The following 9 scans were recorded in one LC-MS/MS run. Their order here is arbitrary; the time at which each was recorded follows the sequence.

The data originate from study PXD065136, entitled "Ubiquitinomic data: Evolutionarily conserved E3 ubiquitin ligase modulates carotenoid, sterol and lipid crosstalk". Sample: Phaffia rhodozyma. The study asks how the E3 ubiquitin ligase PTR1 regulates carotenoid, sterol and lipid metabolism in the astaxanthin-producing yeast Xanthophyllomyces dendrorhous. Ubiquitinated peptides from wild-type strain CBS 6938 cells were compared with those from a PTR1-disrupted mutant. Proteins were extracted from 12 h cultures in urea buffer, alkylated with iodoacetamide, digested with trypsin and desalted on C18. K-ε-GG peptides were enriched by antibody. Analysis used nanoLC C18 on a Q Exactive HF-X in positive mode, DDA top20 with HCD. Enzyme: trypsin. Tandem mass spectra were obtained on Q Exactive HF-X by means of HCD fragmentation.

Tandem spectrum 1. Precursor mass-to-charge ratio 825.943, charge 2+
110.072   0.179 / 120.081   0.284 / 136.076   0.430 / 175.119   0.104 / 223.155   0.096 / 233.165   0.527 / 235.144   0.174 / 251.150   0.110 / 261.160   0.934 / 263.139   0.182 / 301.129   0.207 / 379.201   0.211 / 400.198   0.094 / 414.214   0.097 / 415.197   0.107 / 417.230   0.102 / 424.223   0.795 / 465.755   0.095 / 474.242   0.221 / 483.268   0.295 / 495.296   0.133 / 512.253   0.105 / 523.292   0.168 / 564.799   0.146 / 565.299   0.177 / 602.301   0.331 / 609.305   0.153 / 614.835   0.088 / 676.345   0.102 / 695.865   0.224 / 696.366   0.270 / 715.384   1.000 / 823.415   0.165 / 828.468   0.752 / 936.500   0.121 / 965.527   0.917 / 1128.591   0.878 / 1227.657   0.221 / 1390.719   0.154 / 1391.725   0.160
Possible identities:
1. FLYVYHIIQANNR | 99%
What each peak is:
110.072	immonium H
120.081	immonium F
136.076	immonium Y
175.119	y1
223.155	internal HI-CO
233.165	a2
235.144	internal YV-CO
251.150	internal HI
261.160	b2
263.139	internal YV
301.129	internal YH
400.198	internal VYH
414.214	internal YHI
424.223	b3
474.242	y4
483.268	y8(2+)
495.296	a4
523.292	b4
564.799	y9(2+)
565.299	y9(2+) 13C
602.301	y5
695.865	y11(2+)
696.366	y11(2+) 13C
715.384	y6
823.415	b6
828.468	y7
936.500	b7
965.527	y8
1128.591	y9
1227.657	y10
1390.719	y11
1391.725	y11 13C
tR = 81.7 min

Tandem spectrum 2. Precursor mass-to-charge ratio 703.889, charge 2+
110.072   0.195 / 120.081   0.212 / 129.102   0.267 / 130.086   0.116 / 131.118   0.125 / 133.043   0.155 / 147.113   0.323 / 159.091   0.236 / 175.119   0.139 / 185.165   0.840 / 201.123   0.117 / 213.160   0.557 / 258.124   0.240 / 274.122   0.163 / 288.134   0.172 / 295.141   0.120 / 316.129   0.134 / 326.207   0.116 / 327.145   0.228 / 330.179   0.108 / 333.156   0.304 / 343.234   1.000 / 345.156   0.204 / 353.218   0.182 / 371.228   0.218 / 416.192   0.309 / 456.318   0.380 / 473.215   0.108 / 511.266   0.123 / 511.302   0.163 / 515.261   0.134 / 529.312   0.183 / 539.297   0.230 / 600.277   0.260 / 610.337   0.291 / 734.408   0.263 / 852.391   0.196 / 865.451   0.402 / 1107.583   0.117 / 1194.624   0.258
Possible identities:
1. VLSK(gg)MYDIPVK | 99%
What each peak is:
129.102	y1-H2O
130.086	y1-NH3
147.113	y1
185.165	a2
201.123	internal LS
213.160	b2
326.207	y3-NH3
330.179	internal SK(gg)
343.234	y3
456.318	y4
734.408	y6
865.451	y7
1107.583	y8
1194.624	y9
tR = 61.8 min

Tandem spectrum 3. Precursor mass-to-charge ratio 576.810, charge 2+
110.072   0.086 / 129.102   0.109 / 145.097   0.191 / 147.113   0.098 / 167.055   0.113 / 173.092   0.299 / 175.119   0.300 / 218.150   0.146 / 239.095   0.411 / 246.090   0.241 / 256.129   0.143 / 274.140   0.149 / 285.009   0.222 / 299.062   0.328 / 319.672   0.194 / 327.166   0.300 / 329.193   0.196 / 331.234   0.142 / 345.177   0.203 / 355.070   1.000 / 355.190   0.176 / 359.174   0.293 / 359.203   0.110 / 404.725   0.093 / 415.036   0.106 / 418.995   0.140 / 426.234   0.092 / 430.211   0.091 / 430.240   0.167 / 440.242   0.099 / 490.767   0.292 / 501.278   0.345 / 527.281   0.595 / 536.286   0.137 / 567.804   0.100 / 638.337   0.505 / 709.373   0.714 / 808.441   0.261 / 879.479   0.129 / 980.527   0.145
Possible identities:
1. TATAVAHATPGR | 99%
What each peak is:
110.072	immonium H
145.097	a2
173.092	b2
175.119	y1
256.129	b3-H2O
274.140	b3
319.672	y6(2+)
327.166	b4-H2O
329.193	y3
345.177	b4
355.190	y7(2+)
404.725	y8(2+)
426.234	b5-H2O
430.240	y4
440.242	y9(2+)
490.767	y10(2+)
501.278	y5
567.804	p-H2O(2+)
638.337	y6
709.373	y7
808.441	y8
879.479	y9
980.527	y10
tR = 11.8 min

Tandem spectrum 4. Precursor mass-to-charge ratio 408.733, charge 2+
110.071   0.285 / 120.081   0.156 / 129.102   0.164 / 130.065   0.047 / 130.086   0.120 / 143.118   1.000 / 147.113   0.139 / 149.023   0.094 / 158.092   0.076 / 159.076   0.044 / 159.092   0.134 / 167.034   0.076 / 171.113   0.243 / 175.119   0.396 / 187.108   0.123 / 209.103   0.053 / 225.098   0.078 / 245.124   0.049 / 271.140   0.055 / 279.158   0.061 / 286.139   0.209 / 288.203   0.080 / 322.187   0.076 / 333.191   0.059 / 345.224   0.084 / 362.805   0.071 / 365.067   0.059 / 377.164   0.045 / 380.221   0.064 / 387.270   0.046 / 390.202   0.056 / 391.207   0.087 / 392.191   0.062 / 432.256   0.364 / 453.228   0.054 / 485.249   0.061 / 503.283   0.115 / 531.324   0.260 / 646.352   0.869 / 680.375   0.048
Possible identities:
1. GIDVSGLR | 99%
What each peak is:
143.118	a2
158.092	y1-NH3
171.113	b2
175.119	y1
187.108	internal VS
286.139	b3
288.203	y2
345.224	y3
380.221	y7(2+)
432.256	y4
531.324	y5
646.352	y6
tR = 47.2 min

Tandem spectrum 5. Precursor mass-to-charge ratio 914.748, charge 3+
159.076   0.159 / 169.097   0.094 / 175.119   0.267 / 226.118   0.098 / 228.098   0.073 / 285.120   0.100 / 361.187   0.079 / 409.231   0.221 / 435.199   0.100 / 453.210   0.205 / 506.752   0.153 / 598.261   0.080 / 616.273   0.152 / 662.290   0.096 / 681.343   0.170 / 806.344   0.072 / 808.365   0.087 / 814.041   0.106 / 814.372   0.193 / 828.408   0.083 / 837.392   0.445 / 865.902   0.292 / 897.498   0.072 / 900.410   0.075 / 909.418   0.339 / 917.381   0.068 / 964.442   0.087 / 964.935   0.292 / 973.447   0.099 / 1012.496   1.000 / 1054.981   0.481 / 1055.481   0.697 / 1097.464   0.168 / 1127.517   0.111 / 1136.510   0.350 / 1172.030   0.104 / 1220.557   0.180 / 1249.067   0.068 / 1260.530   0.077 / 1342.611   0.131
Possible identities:
1. TGSGPAYYQSGPPHSQDPSFGSQPHR | 99%
What each peak is:
159.076	b2
169.097	internal PA
175.119	y1
226.118	internal QP
228.098	b3-H2O
285.120	b4-H2O
409.231	y3
453.210	b6-H2O
506.752	y9(2+)
616.273	b7-H2O
662.290	internal PPHSQD
681.343	y6
808.365	b16(2+)
828.408	y7
837.392	y15(2+)
865.902	y16(2+)
900.410	y17-H2O(2+)
909.418	y17(2+)
964.442	y18-H2O(2+)
964.935	y18-NH3(2+)
973.447	y18(2+)
1012.496	y9
1054.981	y19(2+)
1055.481	y19(2+) 13C
1127.517	y10
1136.510	y20(2+)
1172.030	y21(2+)
1220.557	y22(2+)
1249.067	y23(2+)
1342.611	y12
tR = 46.5 min

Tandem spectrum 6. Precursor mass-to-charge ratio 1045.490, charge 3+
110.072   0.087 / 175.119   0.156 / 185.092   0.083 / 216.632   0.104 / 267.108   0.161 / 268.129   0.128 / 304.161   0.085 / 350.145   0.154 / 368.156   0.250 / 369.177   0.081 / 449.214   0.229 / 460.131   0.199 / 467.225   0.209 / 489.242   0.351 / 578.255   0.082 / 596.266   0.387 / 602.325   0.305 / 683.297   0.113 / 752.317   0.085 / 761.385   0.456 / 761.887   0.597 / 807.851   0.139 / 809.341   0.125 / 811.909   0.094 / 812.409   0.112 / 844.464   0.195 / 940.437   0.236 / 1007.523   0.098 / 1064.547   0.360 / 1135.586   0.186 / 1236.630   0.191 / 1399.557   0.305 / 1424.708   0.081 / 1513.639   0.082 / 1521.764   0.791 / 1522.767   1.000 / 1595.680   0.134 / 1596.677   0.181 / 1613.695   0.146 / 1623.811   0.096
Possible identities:
1. (ac)-SHTVESSGINDDDLTPSTTAGYK(gg)LGQER | 99%
What each peak is:
110.072	immonium H
175.119	y1
185.092	internal PS
267.108	b2
304.161	y2
350.145	b3-H2O
368.156	b3
449.214	b4-H2O
460.131	internal NDDD
467.225	b4
489.242	y4
578.255	b5-H2O
596.266	b5
602.325	y5
683.297	b6
752.317	b7-H2O
761.385	y13(2+)
761.887	y13(2+) 13C
809.341	b8-H2O
811.909	y14(2+)
812.409	y14(2+) 13C
844.464	y6
940.437	b9
1007.523	y7
1064.547	y8
1135.586	y9
1236.630	y10
1399.557	b13
1424.708	y12
1521.764	y13
1522.767	y13 13C
1595.680	b15-H2O
1596.677	b15-NH3
1613.695	b15
tR = 70.5 min

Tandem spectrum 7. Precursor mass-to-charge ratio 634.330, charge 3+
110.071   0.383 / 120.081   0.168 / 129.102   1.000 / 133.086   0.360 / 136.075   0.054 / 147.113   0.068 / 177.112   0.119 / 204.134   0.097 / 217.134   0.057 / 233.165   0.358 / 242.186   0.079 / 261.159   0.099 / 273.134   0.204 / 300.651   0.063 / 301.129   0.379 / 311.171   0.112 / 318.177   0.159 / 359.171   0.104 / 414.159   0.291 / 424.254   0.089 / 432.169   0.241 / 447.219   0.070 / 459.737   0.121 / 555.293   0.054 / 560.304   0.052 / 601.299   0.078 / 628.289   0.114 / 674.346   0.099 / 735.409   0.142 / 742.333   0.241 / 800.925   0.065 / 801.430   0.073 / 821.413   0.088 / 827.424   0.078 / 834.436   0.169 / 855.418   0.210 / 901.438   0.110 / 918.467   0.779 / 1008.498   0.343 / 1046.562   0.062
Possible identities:
1. HYMPVNLKPFNLENGK | 99%
What each peak is:
110.071	immonium H
120.081	immonium F
129.102	y1-H2O
136.075	immonium Y
147.113	y1
204.134	y2
242.186	internal LK
273.134	a2
301.129	b2
311.171	internal PVN
318.177	y3
359.171	internal PFN
414.159	b3-H2O
424.254	internal PVNL
432.169	b3
447.219	y4
459.737	y8(2+)
560.304	y5
601.299	internal PFNLE
628.289	b5
674.346	y6
735.409	y13(2+)
742.333	b6
800.925	y14(2+)
801.430	y14(2+) 13C
821.413	y7
827.424	a7
855.418	b7
901.438	y8-NH3
918.467	y8
1046.562	y9
tR = 74.0 min

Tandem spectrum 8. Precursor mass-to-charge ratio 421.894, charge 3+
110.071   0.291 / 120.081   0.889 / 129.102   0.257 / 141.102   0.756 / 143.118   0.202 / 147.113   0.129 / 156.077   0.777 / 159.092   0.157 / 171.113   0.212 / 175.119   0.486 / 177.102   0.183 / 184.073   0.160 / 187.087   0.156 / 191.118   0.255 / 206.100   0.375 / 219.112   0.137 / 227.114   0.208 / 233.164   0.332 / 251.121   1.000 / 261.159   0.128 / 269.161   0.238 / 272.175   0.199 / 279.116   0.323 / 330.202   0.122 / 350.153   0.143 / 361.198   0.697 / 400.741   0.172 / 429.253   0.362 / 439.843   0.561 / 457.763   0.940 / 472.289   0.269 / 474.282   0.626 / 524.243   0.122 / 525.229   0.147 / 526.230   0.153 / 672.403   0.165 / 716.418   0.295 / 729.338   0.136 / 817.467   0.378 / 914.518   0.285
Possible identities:
1. MFAPTK(gg)IWR | 99%
What each peak is:
120.081	immonium F
159.092	immonium W
175.119	y1
191.118	internal FA-CO
219.112	internal FA
251.121	a2
279.116	b2
350.153	b3
361.198	y2
457.763	y6(2+)
474.282	y3
716.418	y4
817.467	y5
914.518	y6
tR = 70.2 min

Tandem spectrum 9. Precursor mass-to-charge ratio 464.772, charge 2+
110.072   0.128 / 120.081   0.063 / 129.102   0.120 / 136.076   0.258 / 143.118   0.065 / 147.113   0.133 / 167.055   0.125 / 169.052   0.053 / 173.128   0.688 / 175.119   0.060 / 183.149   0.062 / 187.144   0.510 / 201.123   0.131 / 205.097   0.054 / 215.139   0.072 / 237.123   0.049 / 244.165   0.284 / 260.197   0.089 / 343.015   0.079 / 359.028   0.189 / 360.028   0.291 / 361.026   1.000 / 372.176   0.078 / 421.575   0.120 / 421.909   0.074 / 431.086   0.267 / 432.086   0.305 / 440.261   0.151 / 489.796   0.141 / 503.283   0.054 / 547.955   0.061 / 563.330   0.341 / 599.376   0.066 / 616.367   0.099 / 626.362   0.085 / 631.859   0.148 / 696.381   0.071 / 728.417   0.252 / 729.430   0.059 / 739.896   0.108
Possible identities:
1. TVELELPK | 99%
What each peak is:
129.102	y1-H2O
147.113	y1
173.128	a2
201.123	b2
244.165	y2
372.176	internal ELE
599.376	y5
728.417	y6
tR = 63.3 min